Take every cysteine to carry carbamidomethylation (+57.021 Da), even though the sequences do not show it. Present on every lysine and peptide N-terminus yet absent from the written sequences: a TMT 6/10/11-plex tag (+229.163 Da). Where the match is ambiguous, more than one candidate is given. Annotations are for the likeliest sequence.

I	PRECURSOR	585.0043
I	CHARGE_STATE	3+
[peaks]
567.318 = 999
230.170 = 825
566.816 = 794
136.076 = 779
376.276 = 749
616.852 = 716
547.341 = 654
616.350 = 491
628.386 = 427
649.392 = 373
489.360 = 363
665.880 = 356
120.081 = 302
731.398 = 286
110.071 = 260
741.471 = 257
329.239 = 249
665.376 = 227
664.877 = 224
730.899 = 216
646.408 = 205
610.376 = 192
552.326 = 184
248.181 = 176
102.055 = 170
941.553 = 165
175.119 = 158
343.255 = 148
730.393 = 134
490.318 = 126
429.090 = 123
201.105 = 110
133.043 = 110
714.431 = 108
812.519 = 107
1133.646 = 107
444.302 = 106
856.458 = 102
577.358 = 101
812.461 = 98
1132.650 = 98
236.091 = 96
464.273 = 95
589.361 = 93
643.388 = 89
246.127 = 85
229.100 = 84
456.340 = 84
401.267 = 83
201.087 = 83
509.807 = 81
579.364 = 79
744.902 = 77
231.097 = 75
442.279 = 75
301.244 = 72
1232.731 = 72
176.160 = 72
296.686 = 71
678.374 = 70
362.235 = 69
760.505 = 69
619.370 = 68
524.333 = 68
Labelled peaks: tag ion 230.170 | imm. Y 136.076 | y1 376.276 | b4 628.386 | y3 649.392 | y2 489.360 | b5 741.471 | b1 329.239 | b4-H2O 610.376 | imm. E 102.055 | b7 941.553 | imm. C(cam) 133.043 | y4 812.461 | a1 301.244
ID: VPTTLAEYCIK [99%]
Molecular formula: C74[13C]8H135N15[15N]2O22S
Mass error: +0.8 ppm
Cleavages seen: 7 of 10
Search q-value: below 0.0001
Protein match: E2 ubiquitin-conjugating enzyme (Ube2r2, B2RZ96)
Protein positions: 183-193
Order taken from the database: P2-T4, A6-E7

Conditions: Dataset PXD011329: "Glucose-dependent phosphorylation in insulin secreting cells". Taxonomy: Rattus norvegicus. Digestion enzyme: trypsin. Instrument used: LTQ Orbitrap Elite.